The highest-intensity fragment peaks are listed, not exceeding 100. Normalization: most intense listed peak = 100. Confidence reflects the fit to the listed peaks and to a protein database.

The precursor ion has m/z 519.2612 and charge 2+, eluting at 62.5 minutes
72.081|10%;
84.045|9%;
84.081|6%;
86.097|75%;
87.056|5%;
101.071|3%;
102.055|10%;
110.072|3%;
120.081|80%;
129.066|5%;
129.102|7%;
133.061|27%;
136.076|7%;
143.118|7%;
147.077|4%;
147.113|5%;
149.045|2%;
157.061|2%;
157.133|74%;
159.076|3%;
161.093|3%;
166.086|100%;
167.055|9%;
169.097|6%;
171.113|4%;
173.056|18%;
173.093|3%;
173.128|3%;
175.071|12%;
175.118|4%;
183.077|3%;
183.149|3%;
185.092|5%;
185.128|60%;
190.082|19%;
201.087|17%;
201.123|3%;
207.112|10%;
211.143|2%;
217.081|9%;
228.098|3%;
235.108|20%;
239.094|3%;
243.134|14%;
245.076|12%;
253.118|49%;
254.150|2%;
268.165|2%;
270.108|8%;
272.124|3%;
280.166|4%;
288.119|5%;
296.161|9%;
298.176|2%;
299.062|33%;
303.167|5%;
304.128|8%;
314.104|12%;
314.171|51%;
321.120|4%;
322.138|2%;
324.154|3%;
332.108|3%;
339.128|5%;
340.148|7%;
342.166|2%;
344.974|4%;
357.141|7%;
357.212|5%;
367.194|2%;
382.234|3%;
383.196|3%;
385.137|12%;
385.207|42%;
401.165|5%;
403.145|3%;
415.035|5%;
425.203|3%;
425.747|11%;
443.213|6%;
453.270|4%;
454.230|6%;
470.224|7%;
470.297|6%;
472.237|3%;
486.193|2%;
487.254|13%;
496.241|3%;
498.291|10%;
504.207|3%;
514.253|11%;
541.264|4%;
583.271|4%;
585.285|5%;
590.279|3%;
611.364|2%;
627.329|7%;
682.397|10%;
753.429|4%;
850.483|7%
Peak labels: [(166.09, "y1"), (120.08, "Imm-F"), (86.10, "Imm-L/I"), (157.13, "a2"), (185.13, "b2"), (314.17, "b3"), (253.12, "y2"), (385.21, "b4"), (235.11, "y2-H2O"), (201.09, "internal EA"), (243.13, "internal LE"), (175.07, "internal SS"), (102.06, "Imm-E"), (498.29, "b5"), (296.16, "b3-H2O"), (84.05, "Imm-E-H2O"), (270.11, "internal EAS-H2O"), (627.33, "b6"), (340.15, "y3"), (443.21, "internal EAIE"), (470.30, "a5"), (288.12, "internal EAS"), (357.21, "a4"), (147.08, "internal SS-CO"), (183.08, "internal EA-H2O"), (159.08, "internal AS"), (173.09, "internal EA-CO"), (157.06, "internal SS-H2O"), (322.14, "y3-H2O"), (367.19, "b4-H2O")]
Peptide call: ALEAIEASSF
Certainty: very strong
Molecular formula: C46H72N10O17
Calculated mass: 1036.5077 Da
Precursor error: +0.2 ppm
Share of listed intensity explained: 61%
Bond coverage: 8 of 9
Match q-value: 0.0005
Organism: Sordaria macrospora
Order not shown by the fragments: A1-L2

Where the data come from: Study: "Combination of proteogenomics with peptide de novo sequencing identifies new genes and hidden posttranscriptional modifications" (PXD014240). Species of origin: Sordaria macrospora. Recorded for this sample: strain: R19027 (wild type); genotype: wild type; genome: PRJNA391581; material: mycelium; time: 7 days; medium: BMM liquid medium; method: trypsin digestion, pH 8. Digest: trypsin.